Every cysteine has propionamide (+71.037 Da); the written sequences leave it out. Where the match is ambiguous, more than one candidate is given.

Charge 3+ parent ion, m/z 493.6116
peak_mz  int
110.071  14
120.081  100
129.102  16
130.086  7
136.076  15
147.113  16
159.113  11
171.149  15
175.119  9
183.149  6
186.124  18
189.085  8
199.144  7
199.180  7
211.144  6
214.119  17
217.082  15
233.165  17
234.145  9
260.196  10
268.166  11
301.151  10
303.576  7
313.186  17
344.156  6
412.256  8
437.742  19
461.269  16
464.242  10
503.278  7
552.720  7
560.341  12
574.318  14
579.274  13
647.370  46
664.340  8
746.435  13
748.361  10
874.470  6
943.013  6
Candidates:
1. VVNVSSFVSVNSLK (0.99)
Formula: C66H111N17O21
Precursor mass error: -0.7 ppm
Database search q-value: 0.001
Protein match: Carbonyl reductase [NADPH] 1 (CBR1, Q3SZD7)
Position in protein: 135-148
Organism: Bos taurus
Neutral mass: 1477.813 Da
Stretches of unproven order: S5-F7, N11-S12
Matched peaks: 120.081 (immonium F); 129.102 (y1-H2O); 130.086 (y1-NH3); 147.113 (y1); 171.149 (a2); 186.124 (internal VN-CO); 199.144 (b2); 214.119 (internal VN); 260.196 (y2); 301.151 (internal NVS); 313.186 (b3); 412.256 (b4); 461.269 (y4); 560.341 (y5); 647.370 (y6); 746.435 (y7)

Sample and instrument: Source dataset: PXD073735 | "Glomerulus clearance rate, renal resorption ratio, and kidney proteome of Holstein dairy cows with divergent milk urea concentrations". The biological source of the sample is Bos taurus. Sample details: strain: German Holstein; material: kidney cortex and medulla; medium: total mixed ration, 15% crude protein. Digestion was done with trypsin. The instrument was Q Exactive HF.